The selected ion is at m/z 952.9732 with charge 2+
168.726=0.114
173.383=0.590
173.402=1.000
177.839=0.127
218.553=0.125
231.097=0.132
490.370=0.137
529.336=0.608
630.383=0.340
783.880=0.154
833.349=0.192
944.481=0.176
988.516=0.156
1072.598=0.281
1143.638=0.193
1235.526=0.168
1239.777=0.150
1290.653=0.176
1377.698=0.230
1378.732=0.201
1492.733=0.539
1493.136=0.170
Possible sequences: {"ANNIDSM(ox)ASNQITPTAIK": 0.90}
Formula: C78H133N23O30S
Theoretical neutral mass: 1903.9309 Da
Mass error: +0.5 ppm
Matched intensity: 40%
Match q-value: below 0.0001
Residues whose order the peaks leave open: A1-I4, S6-M7, S9-I12, P14-K18
Fragment assignments:
168.726=0.114 = none
173.383=0.590 = none
173.402=1.000 = none
177.839=0.127 = none
218.553=0.125 = none
231.097=0.132 = none
490.370=0.137 = none
529.336=0.608 = y5
630.383=0.340 = y6
783.880=0.154 = none
833.349=0.192 = b8
944.481=0.176 = none
988.516=0.156 = none
1072.598=0.281 = y10
1143.638=0.193 = y11
1235.526=0.168 = none
1239.777=0.150 = none
1290.653=0.176 = none
1377.698=0.230 = y13
1378.732=0.201 = none
1492.733=0.539 = y14
1493.136=0.170 = none

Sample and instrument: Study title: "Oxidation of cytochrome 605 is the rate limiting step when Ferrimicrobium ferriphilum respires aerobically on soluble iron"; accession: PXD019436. Origin (species): Ferrimicrobium acidiphilum DSM 19497. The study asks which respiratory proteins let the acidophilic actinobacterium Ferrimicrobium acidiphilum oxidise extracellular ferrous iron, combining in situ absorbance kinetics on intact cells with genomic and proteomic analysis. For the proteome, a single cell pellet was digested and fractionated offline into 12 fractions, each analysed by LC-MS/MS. The digestion used trypsin. MS/MS on Orbitrap Fusion, fragmentation by HCD.